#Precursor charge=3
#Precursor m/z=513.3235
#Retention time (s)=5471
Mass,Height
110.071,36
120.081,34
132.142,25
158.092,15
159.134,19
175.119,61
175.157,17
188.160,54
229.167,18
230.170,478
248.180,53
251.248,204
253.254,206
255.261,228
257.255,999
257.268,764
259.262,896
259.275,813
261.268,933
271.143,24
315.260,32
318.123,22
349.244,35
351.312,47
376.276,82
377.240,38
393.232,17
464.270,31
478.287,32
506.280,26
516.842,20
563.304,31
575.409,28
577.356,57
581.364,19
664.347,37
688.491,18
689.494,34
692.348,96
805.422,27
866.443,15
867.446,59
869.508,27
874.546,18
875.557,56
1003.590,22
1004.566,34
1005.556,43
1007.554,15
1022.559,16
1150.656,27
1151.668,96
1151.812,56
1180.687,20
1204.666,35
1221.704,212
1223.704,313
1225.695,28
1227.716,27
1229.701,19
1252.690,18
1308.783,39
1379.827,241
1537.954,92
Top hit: [TMT6plex]-FEGELK[TMT6plex]K[TMT6plex]
Confidence: strong
Next best: none
Modified residues: a TMT 6/10/11-plex tag on the N-terminus, a TMT 6/10/11-plex tag on K6 and a TMT 6/10/11-plex tag on K7 | Theoretical neutral mass: 1536.9484 Da | Matched intensity: 13% | Bond coverage: 6 of 6 | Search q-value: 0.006 | Measured neutral mass: 1536.949 Da | Residues the ladder does not order: none
Annotated peaks:
mz,ion
376.276,y(1)
516.842,y(5)++
581.364,y(6)++
377.240,b(1)
506.280,b(2)
563.304,b(3)
692.348,b(4)
805.422,b(5)
349.244,a(1)
478.287,a(2)
664.347,a(4)
1537.954,precursor
120.081,immonium F
230.170,intact tag

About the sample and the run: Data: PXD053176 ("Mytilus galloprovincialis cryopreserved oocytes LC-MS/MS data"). This sample is of Mytilus galloprovincialis origin. Enzyme: trypsin. The instrument was LTQ Orbitrap Elite.